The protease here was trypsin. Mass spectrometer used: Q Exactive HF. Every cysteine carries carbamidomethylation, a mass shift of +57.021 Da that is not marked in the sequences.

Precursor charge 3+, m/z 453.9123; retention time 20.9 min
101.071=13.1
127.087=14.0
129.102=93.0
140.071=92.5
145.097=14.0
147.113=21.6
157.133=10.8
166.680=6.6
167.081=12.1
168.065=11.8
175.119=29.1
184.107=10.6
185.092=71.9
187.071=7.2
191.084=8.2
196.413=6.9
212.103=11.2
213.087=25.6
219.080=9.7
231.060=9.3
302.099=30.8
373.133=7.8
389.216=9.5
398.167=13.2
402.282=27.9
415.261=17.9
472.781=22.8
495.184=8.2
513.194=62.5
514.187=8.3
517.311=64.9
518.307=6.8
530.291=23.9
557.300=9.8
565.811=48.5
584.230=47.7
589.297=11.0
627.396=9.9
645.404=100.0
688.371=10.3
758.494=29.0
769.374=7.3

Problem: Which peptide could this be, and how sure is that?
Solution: QTADDAIKDRVK [firm]

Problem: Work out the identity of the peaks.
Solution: 101.071 is a1; 129.102 is y1-H2O; 147.113 is y1; 187.071 is int. AD; 212.103 is b2-H2O; 213.087 is b2-NH3; 231.060 is int. DD; 302.099 is int. ADD; 373.133 is int. ADDA; 398.167 is b4-H2O; 402.282 is y3; 415.261 is y7++; 472.781 is y8++; 513.194 is b5-H2O; 514.187 is b5-NH3; 517.311 is y4; 530.291 is y9++; 557.300 is y10-NH3++; 565.811 is y10++; 584.230 is b6-H2O; 627.396 is y5-H2O; 645.404 is y5; 758.494 is y6

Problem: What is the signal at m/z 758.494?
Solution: Assignment for m/z 758.494: y6, i.e. the last 6 residues (IKDRVK), charge 1+.

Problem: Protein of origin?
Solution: Polyribonucleotide nucleotidyltransferase (pnp, A0AAJ5SH08, Microbacterium maritypicum), residues 303 to 314.

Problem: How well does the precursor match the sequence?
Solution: The theoretical m/z is 453.9124, which gives an error of -0.2 ppm.

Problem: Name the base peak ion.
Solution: m/z 645.404 is labelled y5, which refers to the last 5 residues (KDRVK), charge 1+.